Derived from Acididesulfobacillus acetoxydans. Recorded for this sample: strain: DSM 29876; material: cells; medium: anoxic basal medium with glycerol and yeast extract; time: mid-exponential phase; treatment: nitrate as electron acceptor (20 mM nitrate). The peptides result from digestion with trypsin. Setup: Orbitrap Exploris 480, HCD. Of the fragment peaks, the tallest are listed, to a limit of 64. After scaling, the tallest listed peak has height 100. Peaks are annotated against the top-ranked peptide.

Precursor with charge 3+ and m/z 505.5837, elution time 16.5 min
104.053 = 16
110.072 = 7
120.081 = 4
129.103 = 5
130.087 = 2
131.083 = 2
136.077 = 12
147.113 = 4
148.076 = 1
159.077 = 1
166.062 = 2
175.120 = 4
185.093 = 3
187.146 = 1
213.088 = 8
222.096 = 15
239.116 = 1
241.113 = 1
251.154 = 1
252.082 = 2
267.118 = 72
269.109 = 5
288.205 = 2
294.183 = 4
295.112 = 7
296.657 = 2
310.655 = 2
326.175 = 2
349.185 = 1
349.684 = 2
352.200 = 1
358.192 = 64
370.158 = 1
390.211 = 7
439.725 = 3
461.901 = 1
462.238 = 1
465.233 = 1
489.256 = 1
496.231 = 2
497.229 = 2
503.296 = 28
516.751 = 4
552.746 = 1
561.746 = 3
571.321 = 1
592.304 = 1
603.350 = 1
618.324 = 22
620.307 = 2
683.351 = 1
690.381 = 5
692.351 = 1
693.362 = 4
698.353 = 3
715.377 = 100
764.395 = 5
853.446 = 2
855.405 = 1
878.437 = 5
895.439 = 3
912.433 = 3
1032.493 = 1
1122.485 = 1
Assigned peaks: 147.113 y(1), 294.183 y(2), 693.362 y(6), 764.395 y(7), 895.439 y(8), 1032.493 y(9), 516.751 y(9) 2+, 692.351 y(12) 2+, 461.901 y(12) 3+, 269.109 b(2), 370.158 b(3), 620.307 b(5), 310.655 b(5) 2+, 497.229 b(9) 2+, 1122.485 b(10), 561.746 b(10) 2+, 129.103 y(1)-H2O, 130.087 y(1)-NH3, 618.324 y(5)-H2O, 683.351 y(12)-H2O 2+, 465.233 b(4)-H2O, 552.746 b(10)-H2O 2+, 241.113 a(2), 592.304 a(5), 352.200 int. HTI, 104.053 imm M, 110.072 imm H, 120.081 imm F, 462.238 y(12) 3+ isotope
Peptide: MHTIHMAGNEVFK, very high, 99%
PTMs: none
Formula: C66H103N19O18S2
Monoisotopic mass: 1513.7170 Da
Error: +8.1 ppm
Share of listed intensity explained: 23%
Backbone bonds with an ion: 11 of 12
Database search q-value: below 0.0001
Source protein: Beta-ketoacyl-[acyl-carrier-protein] synthase III (fabH, A0A8S0X6P8)
Location: 211-223
Probably mixed in: MYPDLSQR (2+), giving 175.120 y(1), 295.112 b(2), 390.211 y(3), 503.296 y(4), 715.377 y(6), 878.437 y(7)